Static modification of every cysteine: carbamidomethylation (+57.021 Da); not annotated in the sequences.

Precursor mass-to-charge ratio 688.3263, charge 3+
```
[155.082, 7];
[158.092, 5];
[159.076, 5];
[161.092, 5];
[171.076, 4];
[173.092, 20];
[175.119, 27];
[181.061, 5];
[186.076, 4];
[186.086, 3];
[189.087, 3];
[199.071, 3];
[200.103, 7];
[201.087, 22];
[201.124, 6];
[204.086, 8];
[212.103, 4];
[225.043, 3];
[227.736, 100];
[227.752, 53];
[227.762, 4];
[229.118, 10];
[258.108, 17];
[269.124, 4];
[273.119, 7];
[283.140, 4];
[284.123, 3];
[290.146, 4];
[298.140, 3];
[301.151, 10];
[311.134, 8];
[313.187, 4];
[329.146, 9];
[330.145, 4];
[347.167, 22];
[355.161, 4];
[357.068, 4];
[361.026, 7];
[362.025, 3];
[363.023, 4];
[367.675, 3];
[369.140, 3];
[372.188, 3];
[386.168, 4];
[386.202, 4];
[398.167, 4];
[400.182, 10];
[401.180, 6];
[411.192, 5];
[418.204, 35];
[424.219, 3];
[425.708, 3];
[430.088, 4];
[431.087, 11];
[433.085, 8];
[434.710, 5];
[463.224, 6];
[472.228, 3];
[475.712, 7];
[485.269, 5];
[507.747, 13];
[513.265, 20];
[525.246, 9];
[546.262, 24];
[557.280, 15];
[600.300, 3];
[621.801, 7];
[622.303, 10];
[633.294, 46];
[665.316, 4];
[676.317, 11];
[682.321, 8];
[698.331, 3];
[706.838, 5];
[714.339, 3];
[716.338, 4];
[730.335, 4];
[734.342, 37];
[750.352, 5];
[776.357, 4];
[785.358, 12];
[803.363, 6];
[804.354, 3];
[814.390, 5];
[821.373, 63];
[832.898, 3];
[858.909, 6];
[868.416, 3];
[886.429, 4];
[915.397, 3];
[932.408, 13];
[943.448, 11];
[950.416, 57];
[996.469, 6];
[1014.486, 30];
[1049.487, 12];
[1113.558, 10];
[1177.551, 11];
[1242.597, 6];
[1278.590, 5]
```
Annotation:
158.092,y1-NH3
159.076,internal TG
161.092,internal ST-CO
171.076,internal ST-H2O
173.092,a2
175.119,y1
186.086,internal NA
189.087,internal ST
200.103,internal QA
201.087,b2
201.124,internal LS
229.118,internal VE
258.108,b3
273.119,y2-NH3
290.146,y2
301.151,a4
311.134,b4-H2O
313.187,internal GAAL
329.146,b4
347.167,y3
367.675,y7 2+
372.188,a5
386.202,internal ALSN
400.182,b5
401.180,y4-NH3
411.192,y8 2+
418.204,y4
475.712,y9 2+
485.269,a6
513.265,b6
525.246,y10 2+
546.262,y5
600.300,b7
633.294,y6
682.321,precursor-H2O 3+
714.339,b8
716.338,y7-H2O
734.342,y7
803.363,y8-H2O
804.354,y8-NH3
821.373,y8
858.909,y18-H2O 2+
868.416,b10-H2O
886.429,b10
932.408,y9-H2O
943.448,b11
950.416,y9
996.469,y21 2+
1014.486,b12
1049.487,y10
1113.558,b13
1177.551,y12
1242.597,b14
1278.590,y13
Top candidate: AEGAALSNATGAVESTSQAGDR
How sure: very strong, 99%
Mods: none
Theoretical neutral mass: 2061.9563 Da
Mass error: +0.4 ppm
Share of listed intensity explained: 63%
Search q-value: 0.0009
Order taken from the database: none

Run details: The proteins had been digested by trypsin. For these spectra the fragmentation method was HCD.